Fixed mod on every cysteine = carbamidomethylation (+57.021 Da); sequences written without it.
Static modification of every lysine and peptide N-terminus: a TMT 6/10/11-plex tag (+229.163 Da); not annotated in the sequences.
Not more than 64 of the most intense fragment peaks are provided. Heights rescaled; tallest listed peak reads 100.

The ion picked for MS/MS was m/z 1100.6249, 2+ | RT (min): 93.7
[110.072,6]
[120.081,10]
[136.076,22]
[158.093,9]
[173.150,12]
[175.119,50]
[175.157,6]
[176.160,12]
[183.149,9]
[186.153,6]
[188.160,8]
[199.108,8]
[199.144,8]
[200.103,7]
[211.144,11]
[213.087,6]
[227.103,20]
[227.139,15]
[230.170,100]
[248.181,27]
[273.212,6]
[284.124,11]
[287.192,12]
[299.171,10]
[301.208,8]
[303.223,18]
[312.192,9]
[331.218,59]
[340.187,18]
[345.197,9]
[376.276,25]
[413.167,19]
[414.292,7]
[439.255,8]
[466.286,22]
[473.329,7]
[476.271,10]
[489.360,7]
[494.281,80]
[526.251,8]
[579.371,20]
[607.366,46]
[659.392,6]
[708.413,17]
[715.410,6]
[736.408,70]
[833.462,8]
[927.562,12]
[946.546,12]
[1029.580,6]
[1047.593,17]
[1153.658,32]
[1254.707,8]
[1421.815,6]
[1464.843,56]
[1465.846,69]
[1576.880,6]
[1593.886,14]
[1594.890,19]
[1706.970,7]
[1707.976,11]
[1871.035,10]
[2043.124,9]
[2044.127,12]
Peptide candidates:
  TYIEPLTPELVAQVIER (99%)
PTMs: only the fixed ones | Molecular formula: C98[13C]4H167N22[15N]O30 | Calculated mass: 2199.2354 Da | Share of listed intensity explained: 76% | Source protein: Carbamoyl phosphate synthase large chain (carB, Q31QC6) | Organism: Synechococcus elongatus | Measured neutral mass: 2199.235 Da
Ion assignments: 175.12 = y(1); 715.41 = y(6); 927.56 = y(8); 1153.66 = y(10); 1254.71 = y(11); 1464.84 = y(13); 1593.89 = y(14); 1706.97 = y(15); 331.22 = b(1); 494.28 = b(2); 607.37 = b(3); 736.41 = b(4); 833.46 = b(5); 946.55 = b(6); 1047.59 = b(7); 158.09 = y(1)-NH3; 476.27 = b(2)-H2O; 1029.58 = b(7)-H2O; 303.22 = a(1); 466.29 = a(2); 579.37 = a(3); 708.41 = a(4); 183.15 = internal PL-CO; 199.11 = internal TP; 200.10 = internal AQ; 211.14 = internal PL; 227.10 = internal EP; 299.17 = internal VAQ; 312.19 = internal PLT; 340.19 = internal IEP; 439.26 = internal PELV; 136.08 = immonium Y; 230.17 = intact tag; 1465.85 = y(13)+i; 1594.89 = y(14)+i; 1707.98 = y(15)+i

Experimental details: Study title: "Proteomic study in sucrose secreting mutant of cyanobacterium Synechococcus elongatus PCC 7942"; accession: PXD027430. The origin of the sample is Synechococcus elongatus PCC 7942 = FACHB-805. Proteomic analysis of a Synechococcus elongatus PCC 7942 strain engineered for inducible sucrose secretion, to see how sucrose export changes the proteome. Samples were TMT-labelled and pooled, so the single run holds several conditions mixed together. Recorded for this sample: strain: PCC 7942. The proteins were cleaved with trypsin. Recorded on Q Exactive HF.